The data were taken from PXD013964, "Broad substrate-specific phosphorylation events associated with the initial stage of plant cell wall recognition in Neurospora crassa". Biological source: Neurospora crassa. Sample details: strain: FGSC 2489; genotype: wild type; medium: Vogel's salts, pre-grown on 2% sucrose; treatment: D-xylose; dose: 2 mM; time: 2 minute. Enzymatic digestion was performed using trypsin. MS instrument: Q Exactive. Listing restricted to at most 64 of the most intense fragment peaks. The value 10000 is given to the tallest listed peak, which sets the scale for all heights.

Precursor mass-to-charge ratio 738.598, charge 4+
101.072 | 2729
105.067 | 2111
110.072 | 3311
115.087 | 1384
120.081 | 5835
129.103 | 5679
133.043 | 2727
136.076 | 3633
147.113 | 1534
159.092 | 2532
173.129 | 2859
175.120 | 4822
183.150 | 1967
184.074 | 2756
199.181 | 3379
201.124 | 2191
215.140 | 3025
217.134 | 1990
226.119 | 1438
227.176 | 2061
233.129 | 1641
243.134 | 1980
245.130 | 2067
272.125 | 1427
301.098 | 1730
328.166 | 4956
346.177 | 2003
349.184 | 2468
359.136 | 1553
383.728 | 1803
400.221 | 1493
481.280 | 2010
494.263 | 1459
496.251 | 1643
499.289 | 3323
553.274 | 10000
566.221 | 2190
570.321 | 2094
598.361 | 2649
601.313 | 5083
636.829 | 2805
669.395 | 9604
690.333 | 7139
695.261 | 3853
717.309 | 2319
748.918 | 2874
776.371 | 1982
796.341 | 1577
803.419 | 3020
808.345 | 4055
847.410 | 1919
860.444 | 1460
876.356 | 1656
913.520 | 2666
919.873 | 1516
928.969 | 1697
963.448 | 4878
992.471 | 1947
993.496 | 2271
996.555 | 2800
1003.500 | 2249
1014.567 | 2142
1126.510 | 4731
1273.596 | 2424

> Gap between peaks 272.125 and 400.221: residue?
Observed difference: 128.096. Matching residue: lysine (K). Residue mass: 128.095.

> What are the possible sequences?
1) VGDKVVAPFTVSC[Carbamidomethyl]GTC[Carbamidomethyl]FYC[Carbamidomethyl]LHGFSSR (prob. 0.99)

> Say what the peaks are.
175.120 (y1) | 349.184 (y3) | 496.251 (y4) | 553.274 (y5) | 690.333 (y6) | 803.419 (y7) | 963.448 (y8) | 1126.510 (y9) | 1273.596 (y10) | 717.309 (y11^2) | 796.341 (y13^2) | 876.356 (y14^2) | 919.873 (y15^2) | 272.125 (b3) | 400.221 (b4) | 499.289 (b5) | 598.361 (b6) | 669.395 (b7) | 383.728 (b8^2) | 913.520 (b9) | 1014.567 (b10) | 481.280 (b5-H2O) | 996.555 (b10-H2O) | 129.103 (a2) | 173.129 (internal TV-CO) | 201.124 (internal TV) | 217.134 (internal PF-CO) | 245.130 (internal PF) | 328.166 (internal PFT-H2O) | 346.177 (internal PFT) | 110.072 (imm(H)) | 120.081 (imm(F)) | 133.043 (imm(C(cam))) | 136.076 (imm(Y))

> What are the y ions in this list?
y1, y3, y4, y5, y6, y7, y8, y9, y10, y11, y13, y14 and y15.

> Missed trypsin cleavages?
Cleavage was missed after K4, for a total of 1.

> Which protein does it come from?
S-(Hydroxymethyl)glutathione dehydrogenase (NCU00028, U9WGL1), residues 85 to 110.